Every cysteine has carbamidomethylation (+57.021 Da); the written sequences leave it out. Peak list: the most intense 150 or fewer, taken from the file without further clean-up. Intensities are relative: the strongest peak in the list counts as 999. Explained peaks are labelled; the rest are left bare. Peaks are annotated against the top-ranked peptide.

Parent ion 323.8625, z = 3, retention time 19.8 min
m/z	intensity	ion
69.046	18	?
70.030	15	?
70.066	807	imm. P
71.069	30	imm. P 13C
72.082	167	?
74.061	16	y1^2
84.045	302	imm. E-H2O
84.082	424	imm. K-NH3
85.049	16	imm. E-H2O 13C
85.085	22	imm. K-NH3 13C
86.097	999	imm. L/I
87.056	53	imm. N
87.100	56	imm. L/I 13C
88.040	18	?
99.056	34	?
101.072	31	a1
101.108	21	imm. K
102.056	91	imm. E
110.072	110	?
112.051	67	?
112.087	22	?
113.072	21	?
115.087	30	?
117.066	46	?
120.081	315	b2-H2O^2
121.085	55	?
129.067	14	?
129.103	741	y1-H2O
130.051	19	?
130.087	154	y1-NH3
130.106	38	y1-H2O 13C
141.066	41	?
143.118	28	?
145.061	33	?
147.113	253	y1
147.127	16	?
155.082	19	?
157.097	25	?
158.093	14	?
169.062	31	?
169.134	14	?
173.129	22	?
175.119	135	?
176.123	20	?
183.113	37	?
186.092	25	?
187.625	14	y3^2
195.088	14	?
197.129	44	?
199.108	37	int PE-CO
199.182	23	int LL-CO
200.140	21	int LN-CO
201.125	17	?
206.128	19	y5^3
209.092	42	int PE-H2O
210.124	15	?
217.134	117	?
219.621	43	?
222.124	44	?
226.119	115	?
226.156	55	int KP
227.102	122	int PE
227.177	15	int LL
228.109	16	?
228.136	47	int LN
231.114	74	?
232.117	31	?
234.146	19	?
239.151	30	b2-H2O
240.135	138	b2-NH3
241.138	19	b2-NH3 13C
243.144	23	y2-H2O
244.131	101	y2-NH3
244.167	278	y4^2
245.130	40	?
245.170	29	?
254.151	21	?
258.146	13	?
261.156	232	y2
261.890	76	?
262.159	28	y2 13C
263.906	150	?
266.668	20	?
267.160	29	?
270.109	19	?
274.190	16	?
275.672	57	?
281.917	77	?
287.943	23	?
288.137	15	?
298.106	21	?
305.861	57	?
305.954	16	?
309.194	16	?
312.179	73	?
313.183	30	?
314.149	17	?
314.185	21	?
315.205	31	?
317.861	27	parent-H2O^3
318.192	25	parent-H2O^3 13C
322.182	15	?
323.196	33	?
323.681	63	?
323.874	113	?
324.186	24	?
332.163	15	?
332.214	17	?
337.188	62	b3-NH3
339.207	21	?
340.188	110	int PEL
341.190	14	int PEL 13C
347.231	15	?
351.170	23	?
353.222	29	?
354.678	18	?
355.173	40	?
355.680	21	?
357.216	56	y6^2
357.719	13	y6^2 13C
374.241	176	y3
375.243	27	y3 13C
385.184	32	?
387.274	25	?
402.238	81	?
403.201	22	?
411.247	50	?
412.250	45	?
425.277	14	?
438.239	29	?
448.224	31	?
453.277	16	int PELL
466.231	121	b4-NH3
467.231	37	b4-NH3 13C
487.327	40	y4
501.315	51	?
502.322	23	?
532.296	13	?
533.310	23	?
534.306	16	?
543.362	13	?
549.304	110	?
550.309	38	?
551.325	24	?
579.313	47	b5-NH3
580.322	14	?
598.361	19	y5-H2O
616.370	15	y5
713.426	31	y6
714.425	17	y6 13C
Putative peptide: QKPELLNK (confident, 99%)
PTMs: none
Molecular formula: C43H76N12O13
Theoretical neutral mass: 968.5655 Da
Precursor mass error: +0.2 ppm
Bonds covered: 6 of 7
Protein: FACT complex subunit SPT16 (SUPT16H, Q9Y5B9)
Protein positions: 336-343
Species: Homo sapiens
Order not fixed by the main ion series: Q1-K2

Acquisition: Species of origin: Homo sapiens. Sample details: treatment: vehicle (DMSO); time: 7 h; method: label-free. The digesting enzyme was trypsin. These are HCD spectra.